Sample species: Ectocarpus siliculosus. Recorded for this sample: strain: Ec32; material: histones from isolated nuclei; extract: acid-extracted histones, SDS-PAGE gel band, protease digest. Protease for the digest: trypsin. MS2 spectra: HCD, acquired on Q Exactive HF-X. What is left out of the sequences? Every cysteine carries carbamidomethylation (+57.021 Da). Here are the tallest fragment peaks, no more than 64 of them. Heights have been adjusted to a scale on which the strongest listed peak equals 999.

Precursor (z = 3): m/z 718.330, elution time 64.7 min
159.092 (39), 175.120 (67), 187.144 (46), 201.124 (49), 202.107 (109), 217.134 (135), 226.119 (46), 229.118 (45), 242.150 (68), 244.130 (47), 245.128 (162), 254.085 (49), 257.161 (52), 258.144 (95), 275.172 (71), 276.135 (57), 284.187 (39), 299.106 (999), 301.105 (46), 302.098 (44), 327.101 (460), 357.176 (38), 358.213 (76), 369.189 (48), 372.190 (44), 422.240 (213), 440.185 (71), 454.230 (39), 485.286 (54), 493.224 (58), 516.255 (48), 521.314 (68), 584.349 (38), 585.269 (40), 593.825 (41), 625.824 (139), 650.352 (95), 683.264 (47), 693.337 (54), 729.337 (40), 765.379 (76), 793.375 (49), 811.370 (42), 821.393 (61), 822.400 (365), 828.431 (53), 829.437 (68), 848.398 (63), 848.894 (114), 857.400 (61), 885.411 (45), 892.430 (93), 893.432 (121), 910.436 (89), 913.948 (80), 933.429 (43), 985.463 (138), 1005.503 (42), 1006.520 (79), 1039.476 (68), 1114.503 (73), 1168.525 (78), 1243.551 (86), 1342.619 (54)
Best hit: M[Dioxidation]YIQDKVEEYGDEVFQK
Posterior probability: 90%
Competing matches: none close
Molecular formula: C95H141N21O34S; Intensity explained: 67%; Bond coverage: 13 of 16; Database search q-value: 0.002; Protein: ferredoxin--NADP(+) reductase (Esi_0112_0005, D8LCX8); Taxon: Ectocarpus siliculosus; Precursor neutral mass: 2151.968 Da
Fragment ions:
ion	m/z
a2	299.11
b2	327.10
y7	822.40
y3	422.24
y8	985.46
y14-NH3++	848.89
y2-NH3	258.14
y5	650.35
b7-H2O	892.43
b7	910.44
y10	1243.55
y15++	913.95
b9	1168.53
y6	765.38
y9	1114.50
y2	275.17
b3	440.19
b8	1039.48
y4	521.31
internal-IQ	242.15
y14-H2O++	848.40
y14++	857.40
internal-FQ	276.14
y11	1342.62
y2-H2O	257.16
internal-VE-CO	201.12
y13++	793.38
internal-DK	244.13
internal-VE	229.12
internal-QDK	372.19
internal-GDE	302.10
b6	811.37
internal-IQD	357.18